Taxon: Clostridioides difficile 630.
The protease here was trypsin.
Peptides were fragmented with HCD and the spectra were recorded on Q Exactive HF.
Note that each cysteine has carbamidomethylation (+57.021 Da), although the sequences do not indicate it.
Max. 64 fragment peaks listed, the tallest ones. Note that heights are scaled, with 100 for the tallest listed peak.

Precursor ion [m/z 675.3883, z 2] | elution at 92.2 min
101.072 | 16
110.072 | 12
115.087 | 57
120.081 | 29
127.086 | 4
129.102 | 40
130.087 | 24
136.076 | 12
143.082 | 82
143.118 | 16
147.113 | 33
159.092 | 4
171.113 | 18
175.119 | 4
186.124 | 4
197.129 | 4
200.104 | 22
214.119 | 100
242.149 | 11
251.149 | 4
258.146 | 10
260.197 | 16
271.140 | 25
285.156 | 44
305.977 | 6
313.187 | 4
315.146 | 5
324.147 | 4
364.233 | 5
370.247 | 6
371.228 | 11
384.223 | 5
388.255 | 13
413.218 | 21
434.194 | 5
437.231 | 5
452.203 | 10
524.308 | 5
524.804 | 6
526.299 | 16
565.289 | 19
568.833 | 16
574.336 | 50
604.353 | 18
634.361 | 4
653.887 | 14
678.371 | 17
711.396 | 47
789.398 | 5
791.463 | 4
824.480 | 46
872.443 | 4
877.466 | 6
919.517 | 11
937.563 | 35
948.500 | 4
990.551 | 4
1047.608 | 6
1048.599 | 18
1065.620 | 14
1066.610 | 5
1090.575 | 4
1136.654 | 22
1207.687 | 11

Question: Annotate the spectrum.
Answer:
| m/z | ion |
|---|---|
| 101.072 | Imm-Q |
| 110.072 | Imm-H |
| 115.087 | a1 |
| 129.102 | y1-H2O |
| 130.087 | y1-NH3 |
| 143.082 | b1 |
| 147.113 | y1 |
| 159.092 | Imm-W |
| 186.124 | a2 |
| 200.104 | int. AQ |
| 214.119 | b2 |
| 242.149 | int. QI |
| 251.149 | int. LH |
| 260.197 | y2 |
| 271.140 | int. AAQ |
| 285.156 | b3 |
| 313.187 | int. AQI |
| 315.146 | int. WQ |
| 324.147 | int. HW |
| 364.233 | int. ILH |
| 370.247 | y3-H2O |
| 371.228 | y3-NH3 |
| 384.223 | int. AAQI |
| 388.255 | y3 |
| 413.218 | b4 |
| 437.231 | int. LHW |
| 452.203 | int. HWQ |
| 524.804 | y8-NH3(2+) |
| 526.299 | b5 |
| 565.289 | int. LHWQ |
| 568.833 | y9(2+) |
| 574.336 | y4 |
| 604.353 | y10(2+) |
| 711.396 | y5 |
| 824.480 | y6 |
| 937.563 | y7 |
| 1048.599 | y8-NH3 |
| 1065.620 | y8 |
| 1090.575 | b9 |
| 1136.654 | y9 |
| 1207.687 | y10 |

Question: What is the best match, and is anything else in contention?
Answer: [+43.0058]-VAAQILHWQLK (confidence 90%)

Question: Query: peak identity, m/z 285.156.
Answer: m/z 285.156, ion b3, the first 3 residues (VAA), charge 1+.